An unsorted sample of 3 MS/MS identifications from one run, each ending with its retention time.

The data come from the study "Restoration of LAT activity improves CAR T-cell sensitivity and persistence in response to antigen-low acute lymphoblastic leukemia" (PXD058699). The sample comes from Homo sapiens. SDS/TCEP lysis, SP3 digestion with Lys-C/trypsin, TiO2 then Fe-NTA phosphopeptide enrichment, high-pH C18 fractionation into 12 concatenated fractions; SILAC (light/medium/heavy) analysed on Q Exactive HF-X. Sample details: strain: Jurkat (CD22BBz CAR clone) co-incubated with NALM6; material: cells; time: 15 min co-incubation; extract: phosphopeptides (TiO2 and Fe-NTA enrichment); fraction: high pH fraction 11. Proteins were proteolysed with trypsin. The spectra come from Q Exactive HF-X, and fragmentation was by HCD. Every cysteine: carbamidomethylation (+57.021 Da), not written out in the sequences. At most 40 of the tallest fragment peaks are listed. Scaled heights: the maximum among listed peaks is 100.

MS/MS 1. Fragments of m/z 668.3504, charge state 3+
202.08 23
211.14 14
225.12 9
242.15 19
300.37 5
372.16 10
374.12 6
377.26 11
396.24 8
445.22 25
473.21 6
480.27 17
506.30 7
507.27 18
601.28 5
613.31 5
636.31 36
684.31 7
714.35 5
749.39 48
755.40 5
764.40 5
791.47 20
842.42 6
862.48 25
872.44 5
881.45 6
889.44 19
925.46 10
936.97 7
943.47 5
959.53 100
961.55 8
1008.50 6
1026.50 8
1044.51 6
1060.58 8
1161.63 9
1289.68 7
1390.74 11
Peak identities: 959.53 is y7 | 749.39 is y5 | 636.31 is y4 | 862.48 is y6 | 242.15 is b2 | 507.27 is y3 | 480.27 is y7 2+ | 211.14 is int. PL | 1390.74 is y11 | 372.16 is int. AYH | 925.46 is b8-H2O | 225.12 is b2-NH3 | 1161.63 is y9 | 1026.50 is b9-H2O | 1060.58 is y8 | 1289.68 is y10 | 936.97 is y15-NH3 2+ | 1044.51 is b9 | 881.45 is y14 2+ | 842.42 is b7 | 473.21 is int. AYHT | 943.47 is b8 | 613.31 is b5 | 755.40 is y12-H2O 2+ | 872.44 is y14-H2O 2+ | 764.40 is y12 2+
Candidates, best first:
  LQAYHTQTTPLIEYYR[Label:13C(6)] | 0.99
tR = 71.0 min

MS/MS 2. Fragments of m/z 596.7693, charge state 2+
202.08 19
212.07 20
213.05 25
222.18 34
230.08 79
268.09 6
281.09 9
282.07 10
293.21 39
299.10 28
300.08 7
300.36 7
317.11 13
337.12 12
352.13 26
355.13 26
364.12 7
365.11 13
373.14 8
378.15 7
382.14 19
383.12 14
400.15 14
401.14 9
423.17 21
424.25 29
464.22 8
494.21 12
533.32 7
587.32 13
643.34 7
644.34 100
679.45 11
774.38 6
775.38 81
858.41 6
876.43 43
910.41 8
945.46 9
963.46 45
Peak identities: 644.34 is y6 | 775.38 is y7 | 230.08 is b2 | 963.46 is y9 | 876.43 is y8 | 293.21 is y3 | 222.18 is y2 | 424.25 is y4 | 299.10 is b3-H2O | 352.13 is int. MGY | 213.05 is b2-NH3 | 423.17 is int. GYMA | 212.07 is b2-H2O | 202.08 is a2 | 400.15 is b4-H2O | 587.32 is y5 | 317.11 is b3 | 401.14 is b4-NH3 | 300.08 is b3-NH3 | 858.41 is y8-H2O
Candidates, best first:
  DNSTMGYMAAK[Label:2H(4)] | 0.99
tR = 43.0 min

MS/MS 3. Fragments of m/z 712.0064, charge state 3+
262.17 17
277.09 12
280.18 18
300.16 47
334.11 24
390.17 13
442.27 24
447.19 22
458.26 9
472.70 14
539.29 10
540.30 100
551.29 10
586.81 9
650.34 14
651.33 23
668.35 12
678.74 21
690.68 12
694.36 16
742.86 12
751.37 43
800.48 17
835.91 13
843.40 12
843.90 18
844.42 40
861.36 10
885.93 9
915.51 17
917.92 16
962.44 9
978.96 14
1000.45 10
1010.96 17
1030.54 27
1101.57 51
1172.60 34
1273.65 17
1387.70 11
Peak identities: 540.30 is y4 | 1101.57 is y9 | 300.16 is b3 | 751.37 is y13 2+ | 844.42 is y14 2+ | 1172.60 is y10 | 1030.54 is y8 | 334.11 is int. GEM[Oxidation] | 651.33 is y5-NH3 | 447.19 is b4 | 280.18 is y2 | 800.48 is y6 | 915.51 is y7 | 1010.96 is y17 2+ | 262.17 is y2-H2O | 1273.65 is y11 | 917.92 is y15 2+ | 694.36 is y12 2+ | 978.96 is y17-CH4SO 2+ | 650.34 is y5-H2O | 835.91 is y14-NH3 2+ | 390.17 is int. PYE | 668.35 is y5 | 742.86 is y13-NH3 2+ | 277.09 is int. EM[Oxidation] | 690.68 is p-CH4SO 3+ | 1387.70 is y12 | 551.29 is y9 2+ | 861.36 is b7 | 586.81 is y10 2+ | 885.93 is y15-CH4SO 2+ | 458.26 is y7 2+
Candidates, best first:
  LGEM[Oxidation]WNNTAADDK[Label:2H(4)]QPYEK[Label:2H(4)] | 0.99
tR = 57.3 min